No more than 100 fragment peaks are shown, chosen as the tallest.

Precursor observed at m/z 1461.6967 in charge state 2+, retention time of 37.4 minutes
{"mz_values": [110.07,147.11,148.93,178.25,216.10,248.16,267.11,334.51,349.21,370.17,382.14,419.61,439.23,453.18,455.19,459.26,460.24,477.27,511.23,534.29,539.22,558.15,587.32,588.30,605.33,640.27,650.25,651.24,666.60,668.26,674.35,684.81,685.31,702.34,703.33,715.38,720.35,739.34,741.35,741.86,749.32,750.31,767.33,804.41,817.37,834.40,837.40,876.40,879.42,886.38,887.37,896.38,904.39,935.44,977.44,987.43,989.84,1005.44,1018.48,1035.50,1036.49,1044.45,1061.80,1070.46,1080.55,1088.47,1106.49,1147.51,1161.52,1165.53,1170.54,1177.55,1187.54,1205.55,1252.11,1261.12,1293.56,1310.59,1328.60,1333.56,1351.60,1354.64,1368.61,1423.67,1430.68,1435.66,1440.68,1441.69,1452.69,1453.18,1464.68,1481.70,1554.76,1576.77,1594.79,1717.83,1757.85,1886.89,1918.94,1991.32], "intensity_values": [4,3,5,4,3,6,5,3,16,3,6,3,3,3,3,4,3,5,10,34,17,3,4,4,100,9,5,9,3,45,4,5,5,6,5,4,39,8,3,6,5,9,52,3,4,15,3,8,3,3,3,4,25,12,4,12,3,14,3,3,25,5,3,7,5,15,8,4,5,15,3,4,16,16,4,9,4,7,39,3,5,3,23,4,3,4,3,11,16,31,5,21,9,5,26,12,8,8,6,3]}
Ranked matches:
* NTADHEVHTTVYLIYETTNN[+0.9840]AGQTTK 99%
PTMs: deamidation on N20
Calculated mass: 2921.3679 Da
Precursor error: +3.7 ppm
Bonds covered: 23 of 25
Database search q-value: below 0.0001
Neutral mass: 2921.379 Da
Order not shown by the fragments: N1-T2, A3-D4
Peak assignments:
ion	m/z
imm(H)	110.07
y1	147.11
b2	216.10
y2	248.16
internal HE	267.11
y3	349.21
internal DHE	382.14
internal VHTT	439.23
internal ADHE	453.18
y4-H2O	459.26
y4-NH3	460.24
y4	477.27
a5	511.23
y5	534.29
b5	539.22
y6-H2O	587.32
y6-NH3	588.30
y6	605.33
a6	640.27
b6-H2O	650.25
b6-NH3	651.24
b6	668.26
y7-H2O	702.34
y7-NH3	703.33
y7	720.35
a7	739.34
b13++	741.35
b13++ isotope	741.86
b7-H2O	749.32
b7-NH3	750.31
b7	767.33
y8-NH3	817.37
y8	834.40
a8	876.40
b15++	879.42
b8-H2O	886.38
b8-NH3	887.37
b8	904.39
y9	935.44
a9	977.44
b9-H2O	987.43
b9	1005.44
y10-H2O	1018.48
y10	1036.49
b10-H2O	1088.47
b10	1106.49
y11	1165.53
a11	1177.55
b11-H2O	1187.54
b11	1205.55
y22-H2O++	1252.11
y22++	1261.12
y12-H2O	1310.59
y12	1328.60
b12-NH3	1351.60
b12	1368.61
y13-H2O	1423.67
y13	1441.69
parent-H2O++	1452.69
parent-NH3++	1453.18
b13-NH3	1464.68
b13	1481.70
y14	1554.76
b14-H2O	1576.77
b14	1594.79
y15	1717.83
b15	1757.85
b16	1886.89

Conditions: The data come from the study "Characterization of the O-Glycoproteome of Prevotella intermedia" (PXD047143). Source species: Prevotella intermedia ATCC 25611 = DSM 20706. Sample conditions: strain: ATCC 25611. For digestion, trypsin was used. The mass spectrometer used for acquisition was Orbitrap Fusion Lumos.